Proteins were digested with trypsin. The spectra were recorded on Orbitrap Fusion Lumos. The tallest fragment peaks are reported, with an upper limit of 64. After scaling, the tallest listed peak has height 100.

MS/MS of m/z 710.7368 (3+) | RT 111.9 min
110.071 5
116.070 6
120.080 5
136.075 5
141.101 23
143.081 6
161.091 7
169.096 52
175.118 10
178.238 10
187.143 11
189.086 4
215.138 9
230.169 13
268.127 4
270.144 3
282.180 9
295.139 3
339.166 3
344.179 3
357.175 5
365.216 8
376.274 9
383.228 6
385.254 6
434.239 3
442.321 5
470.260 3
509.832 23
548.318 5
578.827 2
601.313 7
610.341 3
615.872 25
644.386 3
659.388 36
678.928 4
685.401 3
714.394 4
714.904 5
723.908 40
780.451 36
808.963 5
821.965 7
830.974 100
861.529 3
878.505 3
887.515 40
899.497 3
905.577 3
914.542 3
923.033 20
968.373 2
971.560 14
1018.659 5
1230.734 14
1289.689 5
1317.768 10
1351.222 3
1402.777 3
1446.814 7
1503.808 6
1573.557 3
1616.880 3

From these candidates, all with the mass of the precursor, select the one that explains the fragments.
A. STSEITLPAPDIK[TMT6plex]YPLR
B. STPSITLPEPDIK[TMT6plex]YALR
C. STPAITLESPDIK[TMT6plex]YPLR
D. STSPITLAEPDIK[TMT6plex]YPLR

Best fit: C
Matched b and y ions by option: 10 for A, 4 for B, 20 for C and 10 for D.

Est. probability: 99%
Fragment ions:
175.12 y1+
385.25 y3+
548.32 y4+
905.58 y5+
1018.66 y6+
509.83 y6++
1230.73 y8+
615.87 y8++
1317.77 y9+
659.39 y9++
1446.81 y10+
723.91 y10++
780.45 y11++
830.97 y12++
887.52 y13++
923.03 y14++
971.56 y15++
189.09 b2+
357.18 b4+
470.26 b5+
714.90 y10-H2O++
821.97 y12-H2O++
878.51 y13-H2O++
268.13 b3-H2O+
339.17 b4-H2O+
161.09 a2+
141.10 int PA-CO
169.10 int PA
187.14 int IT-CO
215.14 int IT
270.14 int TPA
282.18 int PAI
344.18 int TLE
383.23 int TPAI
136.08 immonium Y
230.17 tag ion